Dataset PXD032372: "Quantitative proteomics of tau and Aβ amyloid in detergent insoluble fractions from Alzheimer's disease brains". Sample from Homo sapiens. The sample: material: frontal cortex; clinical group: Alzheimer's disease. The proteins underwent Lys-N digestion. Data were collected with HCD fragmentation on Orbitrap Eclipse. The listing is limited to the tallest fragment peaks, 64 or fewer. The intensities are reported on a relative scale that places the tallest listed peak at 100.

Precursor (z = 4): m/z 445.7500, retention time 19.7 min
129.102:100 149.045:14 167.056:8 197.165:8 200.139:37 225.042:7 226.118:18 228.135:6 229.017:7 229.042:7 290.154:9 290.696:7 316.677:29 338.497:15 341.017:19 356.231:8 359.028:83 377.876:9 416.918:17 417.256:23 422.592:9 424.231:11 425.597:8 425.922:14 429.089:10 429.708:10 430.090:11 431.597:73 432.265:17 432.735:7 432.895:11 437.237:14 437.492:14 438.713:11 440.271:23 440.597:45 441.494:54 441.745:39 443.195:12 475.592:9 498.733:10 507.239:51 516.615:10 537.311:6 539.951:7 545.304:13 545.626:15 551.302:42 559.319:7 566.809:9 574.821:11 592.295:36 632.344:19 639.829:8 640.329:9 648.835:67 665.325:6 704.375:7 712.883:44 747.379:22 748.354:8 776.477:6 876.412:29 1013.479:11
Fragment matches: 417.256 = y3, 632.344 = y5, 316.677 = y5 2+, 747.379 = y6, 876.412 = y7, 438.713 = y7 2+, 1013.479 = y8, 507.239 = y8 2+, 338.497 = y8 3+, 592.295 = y10 2+, 648.835 = y11 2+, 432.895 = y11 3+, 712.883 = y12 2+, 475.592 = y12 3+, 551.302 = y14 3+, 356.231 = b3, 574.821 = b10 2+, 545.304 = b14 3+, 129.102 = y1-H2O, 429.708 = y7-H2O 2+, 498.733 = y8-NH3 2+, 639.829 = y11-H2O 2+, 640.329 = y11-NH3 2+, 704.375 = y12-NH3 2+, 226.118 = b2-NH3, 290.696 = b5-NH3 2+, 441.494 = precursor-NH3 4+, 200.139 = NI-CO internal, 228.135 = NI internal, 441.745 = precursor-NH3 4+ iso1
Best candidate: KNIKLGIHEDSQNRK
Assignment confidence: high, 99%
Molecular formula: C75H130N26O24
Theoretical neutral mass: 1778.9751 Da
Error: -2.4 ppm
Matched intensity: 59%
Bond coverage: 10 of 14
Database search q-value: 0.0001
Protein: Heat shock protein HSP 90-alpha (HSP90AA1, P07900)
Position in protein: 443-457
Species: Homo sapiens
Observed mass: 1778.971 Da
Stretches of unproven order: N2-I3, G6-I7, S11-Q12, N13-R14